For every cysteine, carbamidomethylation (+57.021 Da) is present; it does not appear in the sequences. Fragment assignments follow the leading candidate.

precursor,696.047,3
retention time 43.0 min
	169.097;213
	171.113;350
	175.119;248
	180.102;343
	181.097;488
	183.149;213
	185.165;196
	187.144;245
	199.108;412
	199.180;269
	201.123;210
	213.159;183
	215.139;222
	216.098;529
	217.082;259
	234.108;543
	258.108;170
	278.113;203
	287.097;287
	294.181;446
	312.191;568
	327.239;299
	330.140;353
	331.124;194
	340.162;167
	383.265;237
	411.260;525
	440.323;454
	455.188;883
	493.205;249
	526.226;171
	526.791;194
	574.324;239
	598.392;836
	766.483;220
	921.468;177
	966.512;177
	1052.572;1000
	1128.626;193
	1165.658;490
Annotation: int AP (169.097) | int PT-28 (171.113) | int PT-18 (181.097) | int VI-28 (185.165) | int TI-28 (187.144) | int PT (199.108) | int IS (201.123) | int VI (213.159) | int TI (215.139) | y2-18 (216.098) | y2-17 (217.082) | y2 (234.108) | int YN (278.113) | int GND (287.097) | int LPT-18 (294.181) | int LPT (312.191) | b3 (327.239) | y3-18 (330.140) | y3-17 (331.124) | int PAGN (340.162) | int PTIV (411.260) | b4 (440.323) | int PAGND (455.188) | y4-18 (493.205) | b11^2 (526.791) | b12-18^2 (574.324) | b6 (598.392) | b8 (766.483) | y8 (921.468) | b11 (1052.572) | b12 (1165.658)
Interpretation: KVVISAPAGNDLPTIVYNTN
Probability: 0.90
Monoisotopic mass: 2085.1106 Da | Bonds covered: 7 of 19 | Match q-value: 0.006 | Cleavage: one end was not made by the enzyme

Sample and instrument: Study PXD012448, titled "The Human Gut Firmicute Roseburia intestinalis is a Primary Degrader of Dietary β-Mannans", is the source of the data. The sample material stems from Roseburia intestinalis L1-82. The peptides come from proteins digested with trypsin. These are HCD spectra acquired on Q Exactive.